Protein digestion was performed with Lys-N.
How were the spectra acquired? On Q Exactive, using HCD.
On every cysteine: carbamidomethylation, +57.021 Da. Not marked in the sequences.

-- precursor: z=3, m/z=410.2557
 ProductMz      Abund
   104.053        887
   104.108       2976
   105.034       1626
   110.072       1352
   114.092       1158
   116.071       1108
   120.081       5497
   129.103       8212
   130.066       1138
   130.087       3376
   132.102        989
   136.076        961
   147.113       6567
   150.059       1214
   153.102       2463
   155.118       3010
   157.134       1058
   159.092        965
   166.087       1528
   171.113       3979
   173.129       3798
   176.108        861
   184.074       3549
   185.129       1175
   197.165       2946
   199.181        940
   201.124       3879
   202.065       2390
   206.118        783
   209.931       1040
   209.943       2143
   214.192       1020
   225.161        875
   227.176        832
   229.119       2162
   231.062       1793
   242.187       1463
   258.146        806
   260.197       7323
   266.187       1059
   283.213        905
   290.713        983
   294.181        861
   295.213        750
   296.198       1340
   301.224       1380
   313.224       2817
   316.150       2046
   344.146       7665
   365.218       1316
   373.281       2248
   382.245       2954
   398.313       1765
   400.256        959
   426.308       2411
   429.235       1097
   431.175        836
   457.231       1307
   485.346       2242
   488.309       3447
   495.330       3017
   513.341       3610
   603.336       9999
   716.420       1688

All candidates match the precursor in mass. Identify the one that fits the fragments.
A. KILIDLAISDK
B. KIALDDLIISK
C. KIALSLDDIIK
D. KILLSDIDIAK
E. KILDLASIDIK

Option C: KIALSLDDIIK. Ion types: b and y; matched: 2 for A, 4 for B, 10 for C, 2 for D and 4 for E.

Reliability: near certain, 99%
Peaks accounted for:
147.113	y1
260.197	y2
373.281	y3
488.309	y4
603.336	y5
716.420	y6
242.187	b2
313.224	b3
426.308	b4
513.341	b5
129.103	y1-H2O
130.087	y1-NH3
225.161	b2-NH3
295.213	b3-H2O
296.198	b3-NH3
495.330	b5-H2O
214.192	a2
398.313	a4
485.346	a5
316.150	SLD internal
344.146	LDD internal
429.235	LSLD internal
431.175	SLDD internal
457.231	LDDI internal